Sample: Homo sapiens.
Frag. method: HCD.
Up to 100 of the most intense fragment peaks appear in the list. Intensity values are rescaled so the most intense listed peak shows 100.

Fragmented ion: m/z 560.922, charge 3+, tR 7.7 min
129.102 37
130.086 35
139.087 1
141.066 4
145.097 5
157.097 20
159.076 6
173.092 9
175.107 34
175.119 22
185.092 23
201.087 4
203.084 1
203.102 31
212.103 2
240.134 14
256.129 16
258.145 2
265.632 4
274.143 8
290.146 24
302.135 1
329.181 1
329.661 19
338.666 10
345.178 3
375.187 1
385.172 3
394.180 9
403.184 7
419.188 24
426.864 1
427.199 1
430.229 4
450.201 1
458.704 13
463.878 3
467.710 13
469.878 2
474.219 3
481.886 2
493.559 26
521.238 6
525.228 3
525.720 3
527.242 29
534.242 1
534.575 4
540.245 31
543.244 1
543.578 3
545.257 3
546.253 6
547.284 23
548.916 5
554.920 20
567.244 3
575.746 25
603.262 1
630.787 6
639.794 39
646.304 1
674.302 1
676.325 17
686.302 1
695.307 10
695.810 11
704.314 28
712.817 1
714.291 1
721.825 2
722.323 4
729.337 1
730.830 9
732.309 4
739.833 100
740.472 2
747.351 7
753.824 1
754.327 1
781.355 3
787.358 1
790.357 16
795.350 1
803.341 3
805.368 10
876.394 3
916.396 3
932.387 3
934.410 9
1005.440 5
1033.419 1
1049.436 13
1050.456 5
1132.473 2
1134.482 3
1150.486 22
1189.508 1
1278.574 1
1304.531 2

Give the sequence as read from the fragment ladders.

Neutral mass 1679.744 Da (precursor m/z 560.922, 3+).

y ladder as read from the C-terminus, with water plus a proton (19.018) as the base:
y1 175.119: +156.101 = R
y2 290.146: +115.027 = D
y3 419.188: +129.042 = E
y4 547.284: +128.096 = K
y5 676.325: +129.041 = E
y6 805.368: +129.043 = E
y7 934.410: +129.042 = E
y8 1049.436: +115.026 = D
y9 1150.486: +101.050 = T
y10 1278.574: +128.088 = K
Interval from the last y ion to the full peptide (MH+): 402.18 = an unresolved gap

b ions in order from the N-terminus, measured from a proton (1.007):
b2 203.102: +202.095 = a gap, perhaps A + M, or T + T
b4 403.184: +200.082 = a gap, perhaps A + E
b ion 747.351: +344.167 = an unresolved gap
b ion 876.394: +129.043 = E
b ion 1005.440: +129.046 = E
b ion 1134.482: +129.042 = E

The steps fix (202.095 Da)(200.082 Da)KTDEEEKEDR, where a mass stands for residues that they leave open.

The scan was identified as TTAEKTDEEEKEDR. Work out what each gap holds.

TT weighs 202.095, for the gap of 202.095.
AE weighs 200.080, for the gap of 200.082.
Whole peptide: calculated 1679.749 Da, measured 1679.744.

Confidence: very likely
Explained peaks:
ion	m/z
y12++	739.833
y10++	639.794
a2	175.107
b2	203.102
y13+++	527.242
y11++	704.314
y12+++	493.559
y9++	575.746
y2	290.146
y3	419.188
b2-H2O	185.092
y4	547.284
y1	175.119
y9	1150.486
precursor-H2O+++	554.920
y5-H2O++	329.661
y5	676.325
y13++	790.357
b3-H2O	256.129
int EK-H2O	240.134
y7++	467.710
y8	1049.436
y7-H2O++	458.704
y11-H2O++ isotope	695.810
y11-H2O++	695.307
y6	805.368
y5++	338.666
y7	934.410
y12-H2O++	730.830
y6-H2O++	394.180
int TA	173.092
b4	403.184
b7	747.351
y10-H2O++	630.787
int TA-CO	145.097
b9	1005.440
int AE	201.087
int TAEK	430.229
y4-NH3++	265.632
y8++	525.228
y13-H2O++	781.355
b8	876.394
int EKTD	474.219
int KTD	345.178
b10	1134.482
y7-H2O	916.396
b4-H2O	385.172
y11+++	469.878
y9-H2O	1132.473
int EK	258.145
a4	375.187
y10	1278.574
y6-H2O	787.358
b13++ isotope	754.327
b13++	753.824
int AEK	329.181
b7-H2O	729.337
int TAE	302.135